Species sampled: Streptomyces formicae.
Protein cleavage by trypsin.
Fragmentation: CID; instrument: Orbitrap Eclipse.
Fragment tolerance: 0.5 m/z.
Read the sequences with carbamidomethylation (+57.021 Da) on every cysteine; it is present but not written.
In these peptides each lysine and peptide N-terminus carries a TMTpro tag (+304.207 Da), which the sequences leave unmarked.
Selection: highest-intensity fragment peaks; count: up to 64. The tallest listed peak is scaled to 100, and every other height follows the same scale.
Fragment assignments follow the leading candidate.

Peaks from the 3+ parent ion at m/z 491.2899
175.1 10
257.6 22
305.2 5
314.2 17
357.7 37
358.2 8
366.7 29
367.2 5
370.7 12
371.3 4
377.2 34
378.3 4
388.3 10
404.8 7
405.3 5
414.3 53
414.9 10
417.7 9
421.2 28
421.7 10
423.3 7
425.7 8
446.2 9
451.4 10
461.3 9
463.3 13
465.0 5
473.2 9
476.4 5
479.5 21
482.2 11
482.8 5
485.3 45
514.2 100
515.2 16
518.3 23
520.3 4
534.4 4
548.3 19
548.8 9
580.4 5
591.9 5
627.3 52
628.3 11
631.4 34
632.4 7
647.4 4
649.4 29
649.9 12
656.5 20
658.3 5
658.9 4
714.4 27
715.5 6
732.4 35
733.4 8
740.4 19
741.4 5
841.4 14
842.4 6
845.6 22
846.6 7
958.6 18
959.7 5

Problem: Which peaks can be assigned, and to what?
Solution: 175.1 = y1; 377.2 = y3; 514.2 = y4; 257.6 = y4²⁺; 627.3 = y5; 314.2 = y5²⁺; 740.4 = y6; 370.7 = y6²⁺; 841.4 = y7; 421.2 = y7²⁺; 461.3 = b2; 518.3 = b3; 631.4 = b4; 732.4 = b5; 366.7 = b5²⁺; 845.6 = b6; 423.3 = b6²⁺; 958.6 = b7; 548.3 = b8²⁺; 591.9 = b9²⁺; 649.4 = b10²⁺; 305.2 = y5-H2O²⁺; 714.4 = b5-H2O; 357.7 = b5-H2O²⁺; 414.3 = b6-H2O²⁺; 485.3 = precursor-H2O³⁺; 378.3 = y3 iso1; 515.2 = y4 iso1; 628.3 = y5 iso1; 632.4 = b4 iso1; 715.5 = b5-H2O iso1; 733.4 = b5 iso1; 741.4 = y6 iso1; 842.4 = y7 iso1; 846.6 = b6 iso1; 959.7 = b7 iso1

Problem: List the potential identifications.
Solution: GVGITLLHSDR (almost certain)

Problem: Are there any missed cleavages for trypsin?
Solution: No site was missed.

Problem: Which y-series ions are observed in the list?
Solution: y1, y3, y4, y5, y6 and y7.

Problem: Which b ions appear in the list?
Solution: b2, b3, b4, b5, b6, b7, b8, b9 and b10.

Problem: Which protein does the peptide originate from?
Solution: Uncharacterized protein (KY5_0716, A0A291Q2N8), residues 397 to 407.